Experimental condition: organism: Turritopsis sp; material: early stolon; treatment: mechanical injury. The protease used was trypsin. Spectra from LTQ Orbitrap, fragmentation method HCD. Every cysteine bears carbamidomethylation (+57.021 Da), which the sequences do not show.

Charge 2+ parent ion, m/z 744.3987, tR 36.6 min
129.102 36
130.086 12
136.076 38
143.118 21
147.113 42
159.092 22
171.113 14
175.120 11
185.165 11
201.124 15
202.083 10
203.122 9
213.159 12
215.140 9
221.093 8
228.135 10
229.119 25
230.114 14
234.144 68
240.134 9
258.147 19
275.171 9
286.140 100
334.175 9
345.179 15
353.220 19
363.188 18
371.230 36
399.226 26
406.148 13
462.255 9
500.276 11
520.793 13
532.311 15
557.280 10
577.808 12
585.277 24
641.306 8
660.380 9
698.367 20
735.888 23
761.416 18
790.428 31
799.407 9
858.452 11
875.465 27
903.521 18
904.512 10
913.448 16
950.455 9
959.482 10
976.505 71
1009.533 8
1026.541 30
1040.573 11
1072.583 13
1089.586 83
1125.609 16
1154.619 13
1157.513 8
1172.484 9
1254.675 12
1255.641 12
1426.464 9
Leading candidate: YGINHITNLVESK
Estimated probability: 0.99
Modifications: none; Formula: C66H106N18O21; Monoisotopic mass: 1486.7780 Da; Cleavages seen: 11 of 12; Neutral mass: 1486.783 Da
Explained peaks: 129.102 is y1-H2O, 130.086 is y1-NH3, 136.076 is immonium Y, 147.113 is y1, 221.093 is b2, 234.144 is y2, 334.175 is b3, 345.179 is y3-H2O, 363.188 is y3, 462.255 is y4, 520.793 is y9^2+, 557.280 is a5, 577.808 is y10^2+, 585.277 is b5, 698.367 is b6, 735.888 is p-NH3^2+, 790.428 is y7, 799.407 is b7, 903.521 is y8, 913.448 is b8, 1026.541 is b9, 1040.573 is y9, 1125.609 is b10, 1154.619 is y10